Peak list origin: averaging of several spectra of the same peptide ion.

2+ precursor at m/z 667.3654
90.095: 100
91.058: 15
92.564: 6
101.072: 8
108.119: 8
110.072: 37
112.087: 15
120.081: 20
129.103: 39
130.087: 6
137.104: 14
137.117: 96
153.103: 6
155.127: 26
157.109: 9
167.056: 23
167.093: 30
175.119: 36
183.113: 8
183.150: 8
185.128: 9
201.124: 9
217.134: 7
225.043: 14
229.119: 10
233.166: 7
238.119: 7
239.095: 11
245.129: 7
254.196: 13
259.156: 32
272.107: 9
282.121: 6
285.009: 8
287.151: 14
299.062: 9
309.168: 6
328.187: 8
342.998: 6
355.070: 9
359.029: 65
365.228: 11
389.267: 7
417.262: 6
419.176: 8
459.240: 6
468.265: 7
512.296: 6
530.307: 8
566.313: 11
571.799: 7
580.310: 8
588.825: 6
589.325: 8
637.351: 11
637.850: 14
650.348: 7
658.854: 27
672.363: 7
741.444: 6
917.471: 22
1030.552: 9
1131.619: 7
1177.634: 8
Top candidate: RFLPNLH[+57.0215]SHR [0.75]; RFLPNLHSH[+57.0215]R [0.25]
Same sequence; the site is what is uncertain.
From protein: Large ribosomal subunit protein bL28 (rpmB, P0A7M2)
Species: Escherichia coli
Peaks accounted for (best match):
H immonium	110.072
y1	175.119
precursor-17^2+	658.854
y7	917.471
F immonium	120.081
R-17 immonium	112.087
b2-17	287.151
y8	1030.552
y1-18	157.109
b9^2+	580.310
y9	1177.634
H[+57.0215]SH internal	419.176
b9-17^2+	571.799
b7^2+	468.265
a3	389.267
y7^2+	459.240
b6	741.444
b3	417.262

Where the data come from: Species: Escherichia coli. Fragmentation by HCD.